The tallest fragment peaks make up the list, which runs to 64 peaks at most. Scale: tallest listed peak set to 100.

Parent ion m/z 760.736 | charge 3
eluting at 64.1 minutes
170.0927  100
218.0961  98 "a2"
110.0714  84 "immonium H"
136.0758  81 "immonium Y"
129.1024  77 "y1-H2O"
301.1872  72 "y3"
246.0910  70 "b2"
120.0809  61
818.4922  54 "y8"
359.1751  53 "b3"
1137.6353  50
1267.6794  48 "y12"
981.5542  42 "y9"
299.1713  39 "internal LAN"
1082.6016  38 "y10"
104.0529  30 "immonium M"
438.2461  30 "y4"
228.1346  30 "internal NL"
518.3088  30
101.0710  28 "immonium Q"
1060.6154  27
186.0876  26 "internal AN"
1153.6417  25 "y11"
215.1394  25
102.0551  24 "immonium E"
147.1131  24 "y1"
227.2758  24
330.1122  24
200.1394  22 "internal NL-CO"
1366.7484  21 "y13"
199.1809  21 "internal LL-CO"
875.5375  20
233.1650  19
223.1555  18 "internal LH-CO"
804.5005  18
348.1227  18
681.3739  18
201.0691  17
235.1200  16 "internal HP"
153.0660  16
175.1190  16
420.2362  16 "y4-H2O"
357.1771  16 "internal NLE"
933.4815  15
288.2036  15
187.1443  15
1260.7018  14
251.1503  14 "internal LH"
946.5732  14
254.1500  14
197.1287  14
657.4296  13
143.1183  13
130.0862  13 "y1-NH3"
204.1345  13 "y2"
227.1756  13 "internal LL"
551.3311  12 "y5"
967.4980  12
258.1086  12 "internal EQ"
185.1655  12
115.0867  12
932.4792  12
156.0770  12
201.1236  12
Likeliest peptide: NMLANLEQVNATYGPLLHPGK
Estimated confidence: high, 99%
Formula: C101H162N28O30S
Calculated mass: 2279.1732 Da
Cleavages seen: 13 of 20
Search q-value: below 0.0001
Residues whose order the peaks leave open: N1-M2, A4-Q8, G14-L16

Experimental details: Protease used: trypsin. Tandem mass spectra were obtained by HCD.